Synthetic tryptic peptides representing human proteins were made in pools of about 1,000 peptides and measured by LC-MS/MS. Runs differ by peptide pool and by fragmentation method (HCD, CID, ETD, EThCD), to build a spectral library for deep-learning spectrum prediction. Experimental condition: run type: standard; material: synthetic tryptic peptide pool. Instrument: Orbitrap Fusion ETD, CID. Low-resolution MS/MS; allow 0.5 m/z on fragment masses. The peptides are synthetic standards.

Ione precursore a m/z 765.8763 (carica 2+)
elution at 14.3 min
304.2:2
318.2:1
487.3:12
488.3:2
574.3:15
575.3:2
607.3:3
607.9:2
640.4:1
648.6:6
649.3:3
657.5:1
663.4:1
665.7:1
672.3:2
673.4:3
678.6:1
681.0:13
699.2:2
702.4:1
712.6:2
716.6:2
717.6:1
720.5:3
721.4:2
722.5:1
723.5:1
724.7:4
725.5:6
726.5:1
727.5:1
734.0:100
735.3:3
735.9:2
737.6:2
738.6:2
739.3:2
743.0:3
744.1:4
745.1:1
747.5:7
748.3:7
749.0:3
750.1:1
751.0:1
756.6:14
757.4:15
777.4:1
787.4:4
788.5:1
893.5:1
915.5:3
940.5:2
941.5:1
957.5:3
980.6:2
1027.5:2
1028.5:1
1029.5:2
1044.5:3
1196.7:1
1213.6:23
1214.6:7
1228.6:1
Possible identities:
* [+42.0106]-KM[+15.9949]PSNQNVSPSQR (fairly confident)
PTMs: acetylation on the N-terminus and oxidation on M2
Elemental formula: C61H103N21O23S
Matched intensity: 34%
Bond coverage: 7 of 12
Measured neutral mass: 1529.738 Da
Order not shown by the fragments: P3-N5, P10-R13
Annotation: y4 at 487.3, y4 isotope at 488.3, y5 at 574.3, y5 isotope at 575.3, y11 2+ at 607.3, y6 at 673.4, y12 2+ at 681.0, p-H2O 2+ at 756.6, y7 at 787.4, y7 isotope at 788.5, y8 at 915.5, b8-NH3 at 940.5, b8-NH3 isotope at 941.5, b8 at 957.5, b9 at 1044.5, y11 at 1213.6, y11 isotope at 1214.6